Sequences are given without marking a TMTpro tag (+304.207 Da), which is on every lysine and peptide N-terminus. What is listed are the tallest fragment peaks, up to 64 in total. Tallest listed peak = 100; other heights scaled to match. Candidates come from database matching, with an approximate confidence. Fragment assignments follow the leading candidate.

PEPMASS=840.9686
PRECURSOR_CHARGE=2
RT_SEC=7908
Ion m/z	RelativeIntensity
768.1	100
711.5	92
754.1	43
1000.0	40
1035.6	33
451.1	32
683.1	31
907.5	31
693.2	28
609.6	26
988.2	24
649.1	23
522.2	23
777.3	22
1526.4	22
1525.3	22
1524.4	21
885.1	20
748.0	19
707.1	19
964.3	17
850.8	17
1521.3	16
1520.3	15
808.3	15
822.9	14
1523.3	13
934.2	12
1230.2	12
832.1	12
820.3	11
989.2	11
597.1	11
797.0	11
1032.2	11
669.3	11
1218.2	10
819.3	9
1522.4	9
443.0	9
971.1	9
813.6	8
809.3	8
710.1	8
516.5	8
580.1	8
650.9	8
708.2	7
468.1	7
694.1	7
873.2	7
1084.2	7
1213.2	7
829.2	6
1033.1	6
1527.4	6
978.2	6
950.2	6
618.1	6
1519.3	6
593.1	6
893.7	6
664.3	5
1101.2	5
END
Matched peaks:
y(1)	451.1
y(2)	580.1
y(3)	693.2
y(4)	808.3
b(1)	468.1
b(2)	597.1
b(3)	710.1
b(4)	873.2
b(5)	988.2
b(6)	1101.2
b(7)	1230.2
parent-H2O++	832.1
y(3) M+1	694.1
y(4) M+1	809.3
b(5) M+1	989.2
Candidate sequences:
#1 YELYDLEK (prob. 0.90)
Modifications: only the fixed ones
Molecular formula: C66[13C]14H123N11[15N]4O23
Theoretical neutral mass: 1679.9267 Da
Precursor error: -2.4 ppm
Intensity explained: 18%
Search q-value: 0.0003

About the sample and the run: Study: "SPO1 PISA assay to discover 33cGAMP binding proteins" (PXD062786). The specimen is from Bacillus phage SPO1. The study asks which proteins in Bacillus phage SPO1-infected cell lysate bind the bacterial immune signal 3′3′-cGAMP, as part of discovering the anti-CBASS protein Acb4. Lysates were incubated with buffer, 3′3′-cGAMP or 3′3′-cGG, heated across a temperature gradient, and the soluble proteins were compared by TMT-multiplexed proteome integral solubility alteration (PISA) proteomics. Sample conditions: material: phage-infected cell lysate; extract: soluble protein after heat treatment (PISA); multiplexed conditions: buffer control, 3′3′-cGAMP 200 µM, 3′3′-cGG 200 µM; heat gradient 48–58 °C. The protease used was trypsin. The spectra come from Orbitrap Eclipse, and fragmentation was by CID. Low-resolution MS/MS; allow 0.5 m/z on fragment masses.